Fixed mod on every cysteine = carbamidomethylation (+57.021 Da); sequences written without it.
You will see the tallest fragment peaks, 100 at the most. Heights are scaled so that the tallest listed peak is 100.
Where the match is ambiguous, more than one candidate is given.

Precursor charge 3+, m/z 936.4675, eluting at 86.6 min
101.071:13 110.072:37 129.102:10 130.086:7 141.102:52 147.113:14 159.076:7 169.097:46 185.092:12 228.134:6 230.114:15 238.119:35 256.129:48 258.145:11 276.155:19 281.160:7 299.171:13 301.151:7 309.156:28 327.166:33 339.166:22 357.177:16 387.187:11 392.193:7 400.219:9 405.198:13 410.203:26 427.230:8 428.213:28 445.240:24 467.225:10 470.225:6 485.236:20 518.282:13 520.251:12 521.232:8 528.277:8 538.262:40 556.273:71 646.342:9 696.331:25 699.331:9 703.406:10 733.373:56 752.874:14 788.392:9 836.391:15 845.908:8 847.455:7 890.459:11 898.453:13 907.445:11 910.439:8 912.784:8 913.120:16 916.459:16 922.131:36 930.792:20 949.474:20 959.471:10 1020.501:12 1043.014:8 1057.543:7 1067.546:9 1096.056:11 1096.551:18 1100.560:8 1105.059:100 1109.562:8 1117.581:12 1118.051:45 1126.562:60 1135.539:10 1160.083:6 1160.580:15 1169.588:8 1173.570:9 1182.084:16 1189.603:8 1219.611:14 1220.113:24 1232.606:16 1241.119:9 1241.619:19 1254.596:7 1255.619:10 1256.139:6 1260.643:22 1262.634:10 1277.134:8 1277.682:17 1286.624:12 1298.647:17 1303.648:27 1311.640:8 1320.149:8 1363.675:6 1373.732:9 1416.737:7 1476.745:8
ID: APSATQPATAETQHIADQVR(+0.98)SQLEEK, probability 0.60; or APSATQPATAETQHIADQVRSQ(+0.98)LEEK, probability 0.30; or APSATQPATAETQHIADQ(+0.98)VRSQLEEK, probability 0.05
Same sequence; the site is what is uncertain.
Source protein: Cystatin-B (CSTB, P04080)
What each peak is (top candidate): 101.071 imm(Q) | 110.072 imm(H) | 129.102 y(1)-H2O | 130.086 y(1)-NH3 | 141.102 a(2) | 147.113 y(1) | 159.076 int. SA | 169.097 b(2) | 185.092 int. PS | 228.134 a(3) | 230.114 int. TQ | 238.119 b(3)-H2O | 256.129 b(3) | 258.145 y(2)-H2O | 276.155 y(2) | 299.171 a(4) | 301.151 int. ATQ | 309.156 b(4)-H2O | 327.166 b(4) | 357.177 int. PSAT | 387.187 y(3)-H2O | 400.219 a(5) | 405.198 y(3) | 410.203 b(5)-H2O | 428.213 b(5) | 470.225 int. PATAE | 485.236 int. PSATQ | 518.282 y(4) | 528.277 a(6) | 538.262 b(6)-H2O | 556.273 b(6) | 646.342 y(5) | 696.331 b(14)^2 | 733.373 y(6) | 752.874 b(15)^2 | 788.392 b(16)^2 | 845.908 b(17)^2 | 890.459 y(7) | 912.784 y(25)^3 | 913.120 y(25)^3+i | 930.792 precursor-NH3^3 | 959.471 b(19)^2 | 1100.560 y(9)-NH3 | 1117.581 y(9) | 1118.051 y(20)-NH3^2 | 1126.562 y(20)^2 | 1182.084 y(21)-NH3^2 | 1232.606 y(10) | 1241.119 y(22)^2 | 1241.619 y(22)^2+i | 1254.596 b(13) | 1286.624 y(11)-NH3 | 1303.648 y(11) | 1311.640 y(24)-NH3^2 | 1320.149 y(24)^2 | 1416.737 y(12)

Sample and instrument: The origin of the sample is Homo sapiens. Conditions of this sample: material: saliva; clinical group: healthy; fraction: 4. Peptide fragmentation: HCD.